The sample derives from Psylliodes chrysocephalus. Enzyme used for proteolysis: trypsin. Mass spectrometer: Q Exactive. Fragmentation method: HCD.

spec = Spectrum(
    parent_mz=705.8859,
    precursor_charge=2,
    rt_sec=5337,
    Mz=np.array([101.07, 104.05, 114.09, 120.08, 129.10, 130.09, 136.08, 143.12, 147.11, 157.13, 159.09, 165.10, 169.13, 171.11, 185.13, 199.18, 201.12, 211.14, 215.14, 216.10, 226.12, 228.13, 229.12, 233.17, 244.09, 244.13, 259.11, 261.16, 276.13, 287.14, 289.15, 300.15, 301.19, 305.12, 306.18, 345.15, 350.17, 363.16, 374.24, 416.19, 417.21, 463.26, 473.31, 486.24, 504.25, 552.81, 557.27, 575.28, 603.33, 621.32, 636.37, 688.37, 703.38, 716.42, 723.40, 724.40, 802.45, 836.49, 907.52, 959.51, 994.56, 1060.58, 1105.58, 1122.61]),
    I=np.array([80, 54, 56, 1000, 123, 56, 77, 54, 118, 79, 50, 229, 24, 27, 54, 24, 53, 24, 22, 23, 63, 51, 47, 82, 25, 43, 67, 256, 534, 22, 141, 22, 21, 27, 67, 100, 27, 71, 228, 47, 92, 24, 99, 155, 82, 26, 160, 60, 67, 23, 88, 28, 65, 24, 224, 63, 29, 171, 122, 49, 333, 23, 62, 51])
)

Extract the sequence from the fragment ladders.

In neutral form, the 2+ precursor at m/z 705.8859 has a mass of 1409.757 Da.

y ladder, read from the C-terminal end, beginning with water plus a proton (19.018):
y1 147.11: +128.09 = K
y2 261.16: +114.05 = N
y3 374.24: +113.08 = L/I
y4 473.31: +99.07 = V
y5 636.37: +163.06 = Y
y6 723.40: +87.03 = S
y7 836.49: +113.09 = L/I
y8 907.52: +71.03 = A
y9 994.56: +87.04 = S
y10 1122.61: +128.05 = Q
Last y ion to whole peptide (MH+): 288.15 = a stretch that the mass alone does not identify

b ions in order from the N-terminus, measured from a proton (1.007):
b2 289.15: +288.14 = possibly C(+57.02) + K (order not shown)
b3 417.21: +128.06 = Q
b4 504.25: +87.04 = S
b5 575.28: +71.03 = A
b6 688.37: +113.09 = L/I

Result: [288.14 Da]QSALSYVLNK, incomplete where a mass is shown. Any L could be I.

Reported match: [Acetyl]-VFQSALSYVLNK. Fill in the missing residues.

Gap 288.14 -> [Acetyl]-VF (288.147)
Peptide mass: 1409.755 Da (calculated).

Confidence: 99%
Labelled peaks: 101.07 is imm Q, 114.09 is a1, 120.08 is imm F, 129.10 is y1-H2O, 130.09 is y1-NH3, 136.08 is imm Y, 147.11 is y1, 157.13 is AL-CO internal, 185.13 is AL internal, 201.12 is LS internal, 216.10 is QS internal, 228.13 is LN internal, 244.13 is y2-NH3, 261.16 is y2, 276.13 is FQ internal, 287.14 is QSA internal, 289.15 is b2, 345.15 is FQS-H2O internal, 350.17 is SYV internal, 363.16 is FQS internal, 374.24 is y3, 417.21 is b3, 463.26 is LSYV internal, 473.31 is y4, 486.24 is b4-H2O, 504.25 is b4, 552.81 is y10-H2O²⁺, 557.27 is b5-H2O, 575.28 is b5, 636.37 is y5, 688.37 is b6, 723.40 is y6, 836.49 is y7, 907.52 is y8, 994.56 is y9, 1105.58 is y10-NH3, 1122.61 is y10